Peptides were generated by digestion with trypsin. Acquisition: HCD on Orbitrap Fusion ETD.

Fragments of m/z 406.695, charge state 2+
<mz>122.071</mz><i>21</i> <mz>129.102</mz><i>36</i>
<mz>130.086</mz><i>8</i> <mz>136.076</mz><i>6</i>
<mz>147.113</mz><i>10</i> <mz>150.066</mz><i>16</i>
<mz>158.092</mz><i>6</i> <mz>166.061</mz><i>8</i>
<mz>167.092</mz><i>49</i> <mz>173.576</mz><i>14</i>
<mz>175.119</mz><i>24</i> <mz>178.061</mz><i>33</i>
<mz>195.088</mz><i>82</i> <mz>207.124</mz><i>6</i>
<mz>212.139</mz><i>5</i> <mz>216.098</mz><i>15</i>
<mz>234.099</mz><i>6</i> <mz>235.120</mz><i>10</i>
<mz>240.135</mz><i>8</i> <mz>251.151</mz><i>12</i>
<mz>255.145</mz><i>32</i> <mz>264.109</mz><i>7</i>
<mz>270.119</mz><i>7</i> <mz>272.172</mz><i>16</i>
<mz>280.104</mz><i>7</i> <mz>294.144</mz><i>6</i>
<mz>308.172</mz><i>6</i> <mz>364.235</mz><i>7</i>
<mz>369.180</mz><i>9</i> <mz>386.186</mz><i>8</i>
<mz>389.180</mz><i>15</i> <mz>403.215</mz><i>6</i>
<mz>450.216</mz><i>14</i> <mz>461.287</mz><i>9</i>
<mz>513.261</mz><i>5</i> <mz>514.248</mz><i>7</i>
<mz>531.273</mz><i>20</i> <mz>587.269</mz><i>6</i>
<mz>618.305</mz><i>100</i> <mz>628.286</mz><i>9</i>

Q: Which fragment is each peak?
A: 175.119 (y1 +R); 272.172 (y2 +P); 403.215 (y3 +M); 531.273 (y4 +Q); 618.305 (y5 +S); 195.088 (b2 +GH); 158.092 (y1-NH3); 255.145 (y2-NH3); 386.186 (y3-NH3); 513.261 (y4-H2O); 514.248 (y4-NH3); 369.180 (y6-H2O++); 264.109 (b3-H2O); 167.092 (a2); 216.098 (internal SQ)

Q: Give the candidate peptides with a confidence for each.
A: GHSQMPR
Confidence: near certain

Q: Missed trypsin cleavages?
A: Zero missed sites.